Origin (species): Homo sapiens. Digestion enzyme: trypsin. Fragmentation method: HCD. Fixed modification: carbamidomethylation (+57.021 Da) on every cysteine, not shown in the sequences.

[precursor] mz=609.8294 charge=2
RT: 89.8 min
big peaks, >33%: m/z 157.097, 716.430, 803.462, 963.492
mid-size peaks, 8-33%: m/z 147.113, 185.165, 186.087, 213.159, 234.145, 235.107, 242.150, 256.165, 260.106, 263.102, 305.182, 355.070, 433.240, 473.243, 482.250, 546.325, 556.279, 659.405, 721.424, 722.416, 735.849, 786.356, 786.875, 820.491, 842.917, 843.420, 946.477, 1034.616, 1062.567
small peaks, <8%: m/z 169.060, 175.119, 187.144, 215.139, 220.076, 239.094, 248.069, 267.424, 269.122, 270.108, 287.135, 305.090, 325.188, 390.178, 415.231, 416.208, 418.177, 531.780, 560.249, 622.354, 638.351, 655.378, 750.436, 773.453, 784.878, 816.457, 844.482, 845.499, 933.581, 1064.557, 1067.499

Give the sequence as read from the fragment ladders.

Since the precursor at m/z 609.8294 has charge 2+, its neutral mass is 1217.644 Da.

The y-ion series, read from the C-terminus, with a start of 19.018 (water plus a proton):
y1 147.113: +128.095 = K
y2 234.145: +87.032 = S
y3 305.182: +71.037 = A
y4 433.240: +128.058 = Q
y5 546.325: +113.085 = L/I
y6 659.405: +113.080 = L/I
y7 716.430: +57.025 = G
y8 803.462: +87.032 = S
y9 963.492: +160.030 = C(+57.02)
y10 1062.567: +99.075 = V
Beyond the last y ion, up to the whole peptide (MH+): 156.08 = a mass that would fit R, or G + V

From the N-terminus, the b series, with one proton (1.007) as its origin:
b ion 157.097: +156.090 = a mass that would fit R, or G + V
b ion 256.165: +99.068 = V
b ion 560.249: +304.084 = unidentified residues

So far the sequence reads [gap 156.090]VCSGLLQASK, with masses in place of the unread parts. Each L may be isoleucine.

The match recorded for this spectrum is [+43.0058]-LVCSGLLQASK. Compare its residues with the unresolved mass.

The gap of 156.090 is [+43.0058]-L, calculated 156.090.
Its calculated mass is 1217.644 Da, and the precursor gives 1217.644.

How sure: very high
Interpreted peaks: y1 = 147.11, y2 = 234.15, y3 = 305.18, y4 = 433.24, y5 = 546.33, y6 = 659.41, y7 = 716.43, y8 = 803.46, y9 = 963.49, y9(2+) = 482.25, y10 = 1062.57, y10(2+) = 531.78, b1 = 157.10, b2 = 256.17, b5 = 560.25, y4-H2O = 415.23, y9-H2O(2+) = 473.24, internal-CS-CO = 220.08, internal-LQ = 242.15, internal-CS = 248.07, internal-VC = 260.11, internal-QAS-H2O = 269.12, internal-QAS = 287.14, internal-CSG = 305.09, internal-CSGL = 418.18